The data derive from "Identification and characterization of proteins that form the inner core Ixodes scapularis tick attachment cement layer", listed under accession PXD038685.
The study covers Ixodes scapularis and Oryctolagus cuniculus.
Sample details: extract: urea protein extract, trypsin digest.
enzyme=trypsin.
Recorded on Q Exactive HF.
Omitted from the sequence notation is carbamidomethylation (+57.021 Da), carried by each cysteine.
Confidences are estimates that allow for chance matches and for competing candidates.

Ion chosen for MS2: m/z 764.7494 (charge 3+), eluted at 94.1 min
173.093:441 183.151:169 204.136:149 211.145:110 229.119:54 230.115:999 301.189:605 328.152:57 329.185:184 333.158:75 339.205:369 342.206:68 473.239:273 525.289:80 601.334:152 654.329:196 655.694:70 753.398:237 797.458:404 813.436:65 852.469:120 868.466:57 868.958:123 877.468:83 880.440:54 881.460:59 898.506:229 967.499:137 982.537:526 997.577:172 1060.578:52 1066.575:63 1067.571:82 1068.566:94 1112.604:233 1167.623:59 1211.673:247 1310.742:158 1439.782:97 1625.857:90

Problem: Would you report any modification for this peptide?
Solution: No modification to report.

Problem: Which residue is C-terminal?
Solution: It is lysine (K).

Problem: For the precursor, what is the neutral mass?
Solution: 2291.226 Da = 3 × (m/z − 1.00728).

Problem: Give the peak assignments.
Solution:
204.136: y(2)
473.239: y(5)
601.334: y(6)
797.458: y(8)
898.506: y(9)
997.577: y(10)
1112.604: y(11)
1211.673: y(12)
1310.742: y(13)
1439.782: y(14)
1625.857: y(15)
813.436: y(15)++
877.468: y(16)++
982.537: y(18)++
1060.578: y(20)++
173.093: b(2)
230.115: b(3)
329.185: b(4)
868.466: y(16)-H2O++
868.958: y(16)-NH3++
301.189: a(4)
183.151: internal PI-CO
211.145: internal PI
229.119: internal EV
339.205: internal PIQ
525.289: internal PIQW
654.329: internal PIQWE
753.398: internal PIQWEV

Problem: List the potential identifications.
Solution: TAGVPIQWEVVDVTPVKGPDGK, 0.99

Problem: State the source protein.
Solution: Isocitrate dehydrogenase [NAD] subunit, mitochondrial (IscW_ISCW004116, B7PHM9, Ixodes scapularis), residues 51 to 72.

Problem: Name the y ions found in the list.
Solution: y2, y5, y6, y8, y9, y10, y11, y12, y13, y14, y15, y16, y18 and y20.